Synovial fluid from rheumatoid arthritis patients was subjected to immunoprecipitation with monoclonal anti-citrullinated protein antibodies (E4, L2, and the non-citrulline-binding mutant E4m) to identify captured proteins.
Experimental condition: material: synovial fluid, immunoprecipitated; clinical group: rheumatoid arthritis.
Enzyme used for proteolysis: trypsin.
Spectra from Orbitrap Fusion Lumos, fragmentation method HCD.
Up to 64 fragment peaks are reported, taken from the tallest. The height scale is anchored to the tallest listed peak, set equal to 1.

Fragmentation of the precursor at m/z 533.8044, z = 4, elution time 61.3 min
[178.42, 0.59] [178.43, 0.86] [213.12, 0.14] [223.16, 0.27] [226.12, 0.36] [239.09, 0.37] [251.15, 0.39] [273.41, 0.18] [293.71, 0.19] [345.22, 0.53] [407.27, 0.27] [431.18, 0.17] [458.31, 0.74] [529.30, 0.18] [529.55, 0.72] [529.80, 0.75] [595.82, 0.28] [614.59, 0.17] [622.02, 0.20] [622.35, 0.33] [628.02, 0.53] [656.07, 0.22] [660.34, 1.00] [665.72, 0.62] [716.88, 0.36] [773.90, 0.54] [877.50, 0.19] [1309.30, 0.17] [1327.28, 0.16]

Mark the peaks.
223.16 → a2
251.15 → b2
293.71 → y5(2+)
345.22 → y3
407.27 → y7(2+)
458.31 → y4
529.30 → parent-H2O(4+)
529.55 → parent-NH3(4+)
529.80 → parent-NH3(4+) M+1
595.82 → b10(2+)
628.02 → y16(3+)
660.34 → b11(2+)
665.72 → y17(3+)
716.88 → b12(2+)
773.90 → b13(2+)
877.50 → y15(2+)

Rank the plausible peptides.
1. HLQLAIRNDEELNKLLGR: 0.99

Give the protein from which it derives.
Histone H2A type 1-B/E (H2AC4, P04908), residues 83 to 100 (shared; other genes: 2).